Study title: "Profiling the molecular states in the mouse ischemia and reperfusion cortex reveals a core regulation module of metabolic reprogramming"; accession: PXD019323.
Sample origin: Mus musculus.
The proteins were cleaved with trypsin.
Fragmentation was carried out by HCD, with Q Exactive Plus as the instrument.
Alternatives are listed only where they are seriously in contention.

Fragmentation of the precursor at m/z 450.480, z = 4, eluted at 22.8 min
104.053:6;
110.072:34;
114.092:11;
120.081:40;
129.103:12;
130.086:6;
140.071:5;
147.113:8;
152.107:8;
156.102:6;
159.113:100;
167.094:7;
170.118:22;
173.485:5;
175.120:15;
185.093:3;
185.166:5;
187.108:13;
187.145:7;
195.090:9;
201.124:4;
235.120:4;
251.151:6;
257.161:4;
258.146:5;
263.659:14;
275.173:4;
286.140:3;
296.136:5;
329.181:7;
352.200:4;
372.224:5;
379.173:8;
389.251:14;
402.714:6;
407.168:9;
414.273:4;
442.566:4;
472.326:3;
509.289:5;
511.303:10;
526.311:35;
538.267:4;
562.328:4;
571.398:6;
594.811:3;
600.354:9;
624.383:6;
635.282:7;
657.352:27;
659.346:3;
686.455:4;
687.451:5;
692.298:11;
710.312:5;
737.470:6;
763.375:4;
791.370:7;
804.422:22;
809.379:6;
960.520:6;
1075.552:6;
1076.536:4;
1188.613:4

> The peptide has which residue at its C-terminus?
Arginine, symbol R.

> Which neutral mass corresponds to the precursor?
Computed: 1797.891 Da. Method: (m/z − 1.00728) × 4.

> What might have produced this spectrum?
SVETGHLDGVFMHK(+86.04)R (prob. 90%)

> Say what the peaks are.
immonium M	104.053
immonium H	110.072
immonium F	120.081
a2	159.113
internal GH-CO	167.094
y1	175.120
b2	187.108
internal GH	195.090
internal HL	251.151
y3^2	263.659
internal LDG	286.140
internal TGH	296.136
y4^2	329.181
internal HK(+86.04)	352.200
y2-NH3	372.224
y2	389.251
y5^2	402.714
y10^3	442.566
y3-NH3	509.289
y3	526.311
y8^2	538.267
y9^2	594.811
y4	657.352
y5	804.422
y7	960.520
y9	1188.613

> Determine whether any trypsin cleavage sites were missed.
None.

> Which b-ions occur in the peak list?
b2.

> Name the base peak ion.
For m/z 159.113, the assignment is a2: the first 2 residues (SV), charge 1+, minus CO.

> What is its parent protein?
Traf2 and NCK-interacting protein kinase (Tnik, P83510), residues 1269 to 1283; number of other genes with the same peptide: 3.